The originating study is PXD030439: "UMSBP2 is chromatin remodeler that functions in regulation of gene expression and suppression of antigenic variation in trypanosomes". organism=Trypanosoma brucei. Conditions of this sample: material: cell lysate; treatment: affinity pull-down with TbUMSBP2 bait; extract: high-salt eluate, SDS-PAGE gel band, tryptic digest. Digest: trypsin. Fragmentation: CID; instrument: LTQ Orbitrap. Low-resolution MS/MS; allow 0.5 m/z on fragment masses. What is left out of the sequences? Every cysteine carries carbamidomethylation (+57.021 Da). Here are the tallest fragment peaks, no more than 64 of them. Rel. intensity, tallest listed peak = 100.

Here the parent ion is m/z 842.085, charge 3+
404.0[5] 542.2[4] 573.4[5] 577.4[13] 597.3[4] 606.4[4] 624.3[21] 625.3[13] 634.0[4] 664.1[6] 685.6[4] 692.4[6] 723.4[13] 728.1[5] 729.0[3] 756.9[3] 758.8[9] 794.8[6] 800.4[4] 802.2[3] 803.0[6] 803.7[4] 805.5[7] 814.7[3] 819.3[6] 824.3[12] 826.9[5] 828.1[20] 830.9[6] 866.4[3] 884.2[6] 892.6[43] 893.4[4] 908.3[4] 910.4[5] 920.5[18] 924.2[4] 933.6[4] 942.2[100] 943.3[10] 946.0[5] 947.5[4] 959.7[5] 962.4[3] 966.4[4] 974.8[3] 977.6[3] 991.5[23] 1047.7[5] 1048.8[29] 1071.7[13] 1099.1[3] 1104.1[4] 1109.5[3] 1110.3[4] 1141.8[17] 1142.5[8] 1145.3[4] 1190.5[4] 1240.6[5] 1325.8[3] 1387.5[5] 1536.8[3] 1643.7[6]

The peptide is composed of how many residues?
22 amino acid residues.

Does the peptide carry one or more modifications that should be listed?
Yes, it carries oxidation on M12.

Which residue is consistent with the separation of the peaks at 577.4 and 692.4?
It works out to 115.0, which fits aspartate (D) (residue mass 115.0).

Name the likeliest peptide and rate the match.
ELGENVVEDCLM(+15.99)KADLDVIFAK
Conf.: 0.99

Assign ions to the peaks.
| m/z | ion |
|---|---|
| 577.4 | y5 |
| 692.4 | y6 |
| 805.5 | y7 |
| 920.5 | y8 |
| 634.0 | y11++ |
| 828.1 | y14++ |
| 892.6 | y15++ |
| 942.2 | y16++ |
| 1048.8 | y18++ |
| 1141.8 | y20++ |
| 803.0 | b14++ |
| 1104.1 | y19-H2O++ |
| 624.3 | b6-H2O |
| 723.4 | b7-H2O |
| 1240.6 | b11-H2O |
| 1071.7 | b19-H2O++ |
| 758.8 | b13-H2O++ or b13-NH3++ |
| 991.5 | y17++ or y9 |